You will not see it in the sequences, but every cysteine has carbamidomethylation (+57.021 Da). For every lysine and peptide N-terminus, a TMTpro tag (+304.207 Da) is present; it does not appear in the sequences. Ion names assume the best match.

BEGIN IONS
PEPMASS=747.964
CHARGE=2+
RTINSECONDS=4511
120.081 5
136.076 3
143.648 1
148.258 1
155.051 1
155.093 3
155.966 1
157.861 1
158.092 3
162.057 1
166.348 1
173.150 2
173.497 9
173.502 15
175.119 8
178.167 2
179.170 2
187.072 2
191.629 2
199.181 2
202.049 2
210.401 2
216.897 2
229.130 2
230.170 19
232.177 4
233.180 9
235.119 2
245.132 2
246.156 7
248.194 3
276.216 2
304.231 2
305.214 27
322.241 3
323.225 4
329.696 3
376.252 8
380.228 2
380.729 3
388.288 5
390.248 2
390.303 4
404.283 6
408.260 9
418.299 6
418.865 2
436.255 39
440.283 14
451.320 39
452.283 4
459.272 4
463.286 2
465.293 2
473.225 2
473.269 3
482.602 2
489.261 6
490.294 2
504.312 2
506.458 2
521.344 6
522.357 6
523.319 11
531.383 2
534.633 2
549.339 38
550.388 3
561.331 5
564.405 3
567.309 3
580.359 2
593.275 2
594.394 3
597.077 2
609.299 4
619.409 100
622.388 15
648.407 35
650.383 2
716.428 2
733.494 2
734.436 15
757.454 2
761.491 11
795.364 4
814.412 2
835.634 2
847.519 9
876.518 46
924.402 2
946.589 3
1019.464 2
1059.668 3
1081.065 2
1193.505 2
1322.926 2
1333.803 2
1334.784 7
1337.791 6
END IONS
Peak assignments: 451.320 [y1 +K]; 522.357 [y2 +A]; 619.409 [y3 +P]; 734.436 [y4 +D]; 847.519 [y5 +I]; 946.589 [y6 +V]; 1059.668 [y7 +L]; 436.255 [b1 +M]; 549.339 [b2 +L]; 648.407 [b3 +V]; 761.491 [b4 +I]; 876.518 [b5 +D]; 716.428 [y4-H2O]; 408.260 [a1]; 521.344 [a2]; 733.494 [a4]; 305.214 [intact tag]
Best match: MLVIDPAK
Match confidence: high
Alternatives: nothing close
Formula: C56[13C]14H121N11[15N]4O17S; Cleavages seen: 7 of 7; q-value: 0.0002; Residues the ladder does not order: none

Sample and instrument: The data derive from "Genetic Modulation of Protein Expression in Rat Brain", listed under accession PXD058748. Sample from Rattus norvegicus. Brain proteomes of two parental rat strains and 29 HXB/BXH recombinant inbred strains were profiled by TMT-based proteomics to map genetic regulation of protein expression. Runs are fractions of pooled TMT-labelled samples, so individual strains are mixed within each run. Experimental condition: material: whole brain. The peptides result from digestion with trypsin. Note that the data were acquired on Orbitrap Fusion with HCD fragmentation.